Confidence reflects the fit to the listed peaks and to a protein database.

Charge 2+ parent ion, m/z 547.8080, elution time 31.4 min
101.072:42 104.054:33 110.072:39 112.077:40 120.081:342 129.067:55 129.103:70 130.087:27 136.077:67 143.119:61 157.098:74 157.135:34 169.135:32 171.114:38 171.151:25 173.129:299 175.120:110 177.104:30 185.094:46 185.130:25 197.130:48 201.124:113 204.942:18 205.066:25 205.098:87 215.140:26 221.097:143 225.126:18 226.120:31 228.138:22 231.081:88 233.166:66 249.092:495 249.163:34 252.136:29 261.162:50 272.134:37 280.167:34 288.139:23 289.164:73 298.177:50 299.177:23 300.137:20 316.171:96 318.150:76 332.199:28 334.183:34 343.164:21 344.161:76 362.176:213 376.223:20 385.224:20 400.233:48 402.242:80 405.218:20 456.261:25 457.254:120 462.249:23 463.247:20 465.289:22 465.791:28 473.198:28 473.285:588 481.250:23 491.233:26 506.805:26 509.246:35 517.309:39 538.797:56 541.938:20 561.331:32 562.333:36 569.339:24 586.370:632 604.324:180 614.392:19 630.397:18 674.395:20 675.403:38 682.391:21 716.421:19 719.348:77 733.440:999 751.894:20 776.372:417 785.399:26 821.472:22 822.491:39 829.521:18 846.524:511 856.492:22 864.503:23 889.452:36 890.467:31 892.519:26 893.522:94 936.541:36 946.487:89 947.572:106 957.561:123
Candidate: M(+15.99)TLFIALNR
Reliability: very high
Mods: oxidation on M1
Molecular formula: C49H83N13O13S
Theoretical neutral mass: 1093.5954 Da
Mass error: +5.5 ppm
Intensity explained: 61%
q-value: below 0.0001
Measured neutral mass: 1093.601 Da
Residues the ladder does not order: A6-L7
Fragment annotation:
imm. M: 104.054
imm. F: 120.081
internal IA-CO: 157.135
y1: 175.120
b2-CH4SO: 185.094
internal IA: 185.130
internal TL-H2O: 197.130
internal TL: 215.140
a2: 221.097
b2-H2O: 231.081
internal LF-CO: 233.166
b2: 249.092
internal LF: 261.162
y2-NH3: 272.134
y2: 289.164
b3-CH4SO: 298.177
internal FIA: 332.199
a3: 334.183
b3: 362.176
y3-NH3: 385.224
y4-NH3: 456.261
y8-H2O²⁺: 465.289
y4: 473.285
a4: 481.250
b4-H2O: 491.233
b4: 509.246
precursor-H2O²⁺: 538.797
y5-NH3: 569.339
y5: 586.370
b5-H2O: 604.324
y6: 733.440
y7: 846.524
b8-CH4SO: 856.492
y8: 947.572
Likely also present: FGIGDFGPGAR [z=2] - b2 205.098, y4 400.233, y5 457.254, y7 719.348, y8 776.372, y9 889.452

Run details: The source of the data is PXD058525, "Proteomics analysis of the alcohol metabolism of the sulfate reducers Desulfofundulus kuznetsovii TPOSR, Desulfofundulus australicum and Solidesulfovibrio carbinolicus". Experimental condition: material: cells; genotype: wild type; treatment: electron donor: methanol; dose: 20 mM; medium: sulfate basal medium with cobalt and vitamin B12; time: mid-exponential phase. Cleavage enzyme: trypsin. Instrument and fragmentation method: Orbitrap Exploris 480, HCD.